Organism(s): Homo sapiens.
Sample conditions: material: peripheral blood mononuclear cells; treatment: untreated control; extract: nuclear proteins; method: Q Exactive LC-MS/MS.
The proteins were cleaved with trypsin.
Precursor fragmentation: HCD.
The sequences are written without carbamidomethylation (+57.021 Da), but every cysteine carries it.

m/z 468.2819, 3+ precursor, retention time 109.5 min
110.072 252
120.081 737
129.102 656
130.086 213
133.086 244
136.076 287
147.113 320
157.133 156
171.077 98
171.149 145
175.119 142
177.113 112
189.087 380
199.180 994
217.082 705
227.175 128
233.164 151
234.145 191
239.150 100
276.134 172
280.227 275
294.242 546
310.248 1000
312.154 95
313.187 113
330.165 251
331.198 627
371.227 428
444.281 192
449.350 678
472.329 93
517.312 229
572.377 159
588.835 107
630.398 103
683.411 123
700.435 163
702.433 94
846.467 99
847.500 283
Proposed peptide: LISELFQKLPSK
P(correct): 99%
Modified residues: none
Monoisotopic mass: 1401.8232 Da
Mass error: +0.5 ppm
Bond coverage: 8 of 11
Protein match: Protein polybromo-1 (PBRM1, Q86U86)
Protein positions: 203-214
Observed mass: 1401.824 Da
Peak assignments:
120.081 immonium F
129.102 y1-H2O
130.086 y1-NH3
147.113 y1
199.180 a2
227.175 b2
234.145 y2
312.154 internal ISE-H2O
313.187 y3-H2O
330.165 internal ISE
331.198 y3
444.281 y4
517.312 internal LFQK
572.377 y5
588.835 y10²⁺
683.411 y6-NH3
700.435 y6
847.500 y7